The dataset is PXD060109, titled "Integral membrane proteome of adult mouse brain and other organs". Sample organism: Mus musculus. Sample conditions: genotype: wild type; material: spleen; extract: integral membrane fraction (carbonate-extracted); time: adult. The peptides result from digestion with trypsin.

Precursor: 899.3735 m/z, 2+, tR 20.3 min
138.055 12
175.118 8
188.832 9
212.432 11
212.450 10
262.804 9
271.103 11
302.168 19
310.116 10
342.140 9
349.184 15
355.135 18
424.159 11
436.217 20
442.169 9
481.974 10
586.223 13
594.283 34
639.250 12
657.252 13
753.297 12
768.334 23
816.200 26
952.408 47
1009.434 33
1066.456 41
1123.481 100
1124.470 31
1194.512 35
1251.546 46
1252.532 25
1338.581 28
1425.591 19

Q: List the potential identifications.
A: SGGGGGSSGAGGGPSC(+71.04)GTSSSR
How sure: 90%
Runners-up: none close

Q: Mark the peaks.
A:
175.12 → y1
349.18 → y3
355.14 → b6-H2O
436.22 → y4
442.17 → b7-H2O
586.22 → b9-H2O
594.28 → y6
657.25 → b10-H2O
768.33 → y7
952.41 → y9
1009.43 → y10
1066.46 → y11
1123.48 → y12
1194.51 → y13
1251.55 → y14
1338.58 → y15
1425.59 → y16

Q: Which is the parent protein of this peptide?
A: Signal peptidase complex subunit 2 (Spcs2, Q9CYN2), residues 11 to 32.

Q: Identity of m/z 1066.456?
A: The peak at m/z 1066.456 is y11: the last 11 residues (GGPSCGTSSSR), charge 1+.

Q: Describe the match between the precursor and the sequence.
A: The calculated value is m/z 899.3745, and the resulting error is -1.1 ppm.